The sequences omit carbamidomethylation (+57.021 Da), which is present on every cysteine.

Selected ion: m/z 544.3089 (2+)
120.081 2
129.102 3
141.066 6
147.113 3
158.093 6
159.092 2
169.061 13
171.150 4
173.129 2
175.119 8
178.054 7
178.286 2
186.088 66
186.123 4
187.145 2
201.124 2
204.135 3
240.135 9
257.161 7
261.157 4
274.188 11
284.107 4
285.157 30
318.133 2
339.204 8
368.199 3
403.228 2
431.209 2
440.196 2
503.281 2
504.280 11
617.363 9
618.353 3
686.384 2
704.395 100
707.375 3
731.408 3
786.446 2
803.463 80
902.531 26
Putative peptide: ANVVSLTEVR, 0.99
Mods: none; Formula: C46H82N14O16; Monoisotopic mass: 1086.6033 Da; Precursor error: -0.1 ppm; Explained intensity: 81%; Cleavages seen: 8 of 9; Protein: Deoxynucleotidyltransferase terminal-interacting protein 2 (Dnttip2, Q8R2M2); Species: Mus musculus; Observed mass: 1086.603 Da
Marked peaks:
158.093	a2
169.061	b2-NH3
173.129	int(SL-CO)
175.119	y1
186.088	b2
201.124	int(SL)
257.161	a3
274.188	y2
285.157	b3
403.228	y3
504.280	y4
617.363	y5
686.384	y6-H2O
704.395	y6
803.463	y7
902.531	y8

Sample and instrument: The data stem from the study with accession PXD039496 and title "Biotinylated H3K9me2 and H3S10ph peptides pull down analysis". Organism of origin: Mus musculus. Sample conditions: strain: EGFP-SSC cell line; material: spermatogonial stem cell lysate; time: 48 h differentiation co-culture; extract: biotin-streptavidin peptide pull-down, on-bead digest. Proteins were digested with trypsin. Note that the instrument was Orbitrap Fusion Lumos. The peak lists were processed by MaxQuant, which moves fragments of known charge to their 1+ m/z.